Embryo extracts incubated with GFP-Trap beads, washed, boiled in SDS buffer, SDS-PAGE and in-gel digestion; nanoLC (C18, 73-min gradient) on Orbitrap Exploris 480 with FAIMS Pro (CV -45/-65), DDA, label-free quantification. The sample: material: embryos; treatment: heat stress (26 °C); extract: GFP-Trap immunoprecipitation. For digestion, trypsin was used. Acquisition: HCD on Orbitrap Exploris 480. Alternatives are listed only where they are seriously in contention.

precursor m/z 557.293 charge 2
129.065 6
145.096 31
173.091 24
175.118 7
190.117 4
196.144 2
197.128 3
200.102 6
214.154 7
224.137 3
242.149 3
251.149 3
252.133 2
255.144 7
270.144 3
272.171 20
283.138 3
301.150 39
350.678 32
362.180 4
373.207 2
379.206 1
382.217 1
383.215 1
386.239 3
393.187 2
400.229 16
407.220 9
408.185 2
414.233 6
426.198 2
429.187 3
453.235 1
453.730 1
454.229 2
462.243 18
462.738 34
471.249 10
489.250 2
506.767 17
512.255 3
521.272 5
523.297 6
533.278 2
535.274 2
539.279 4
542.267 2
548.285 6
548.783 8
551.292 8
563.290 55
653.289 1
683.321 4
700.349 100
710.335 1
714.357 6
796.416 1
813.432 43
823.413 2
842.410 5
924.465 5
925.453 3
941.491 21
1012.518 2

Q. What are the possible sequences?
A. TAQIHYQPR (99%)

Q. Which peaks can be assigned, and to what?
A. a2 = 145.096; b2 = 173.091; y1 = 175.118; AQ internal = 200.102; QI-28 internal = 214.154; QI internal = 242.149; IH internal = 251.149; y2-17 = 255.144; y2 = 272.171; b3-18 = 283.138; b3 = 301.150; y5^2 = 350.678; QIH internal = 379.206; y3-18 = 382.217; a4 = 386.239; y3 = 400.229; y6^2 = 407.220; b4 = 414.233; HYQ internal = 429.187; y7-17^2 = 462.738; y7^2 = 471.249; y8^2 = 506.767; a5 = 523.297; b5-18 = 533.278; QIHY internal = 542.267; prec-18^2 = 548.285; prec-17^2 = 548.783; b5 = 551.292; y4 = 563.290; y5-17 = 683.321; y5 = 700.349; b6 = 714.357; y6 = 813.432; b7 = 842.410; y7-17 = 924.465; y7 = 941.491; y8 = 1012.518

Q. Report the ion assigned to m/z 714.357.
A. For m/z 714.357, the assignment is b6: the first 6 residues (TAQIHY), charge 1+.